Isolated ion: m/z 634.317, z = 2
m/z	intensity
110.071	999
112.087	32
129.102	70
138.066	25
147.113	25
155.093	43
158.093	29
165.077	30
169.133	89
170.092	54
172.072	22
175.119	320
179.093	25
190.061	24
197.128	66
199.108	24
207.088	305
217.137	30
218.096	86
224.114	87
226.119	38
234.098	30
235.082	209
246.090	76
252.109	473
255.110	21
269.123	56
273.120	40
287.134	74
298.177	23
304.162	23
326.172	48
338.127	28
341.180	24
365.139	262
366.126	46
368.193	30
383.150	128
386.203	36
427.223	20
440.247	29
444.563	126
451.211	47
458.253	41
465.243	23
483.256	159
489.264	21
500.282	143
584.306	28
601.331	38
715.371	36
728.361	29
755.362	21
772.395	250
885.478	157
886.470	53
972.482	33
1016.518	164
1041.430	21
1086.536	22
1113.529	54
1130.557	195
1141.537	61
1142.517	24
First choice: HNMIGNTPVER
Estimated confidence: secure, 99%
Other contenders: nothing close
Formula: C52H86N18O17S
Calculated monoisotopic mass: 1266.6139 Da
Explained intensity: 77%
Precursor neutral mass: 1266.619 Da
Order not fixed by the main ion series: P8-V9
Interpreted peaks:
Imm-H 110.071
Imm-R-NH3 112.087
y1-NH3 158.093
internal PV-CO 169.133
internal GN 172.072
y1 175.119
internal PV 197.128
internal TP 199.108
internal NM-CO 218.096
a2 224.114
b2-H2O 234.098
b2-NH3 235.082
internal NM 246.090
b2 252.109
internal GNT-H2O 255.110
internal GNT 273.120
y2-NH3 287.134
internal TPV 298.177
y2 304.162
internal PVE 326.172
b3-H2O 365.139
b3-NH3 366.126
b3 383.150
y3-NH3 386.203
y4-NH3 483.256
y4 500.282
y5-NH3 584.306
y5 601.331
y6 715.371
y7-NH3 755.362
y7 772.395
y8 885.478
y9 1016.518
y10-NH3 1113.529
y10 1130.557

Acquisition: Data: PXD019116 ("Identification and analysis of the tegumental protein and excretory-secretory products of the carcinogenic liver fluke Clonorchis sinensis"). Organisms in this study: Rattus norvegicus and Clonorchis sinensis. The sample: time: adult stage. For digestion, trypsin was used. The mass spectrometer was LTQ Orbitrap Elite.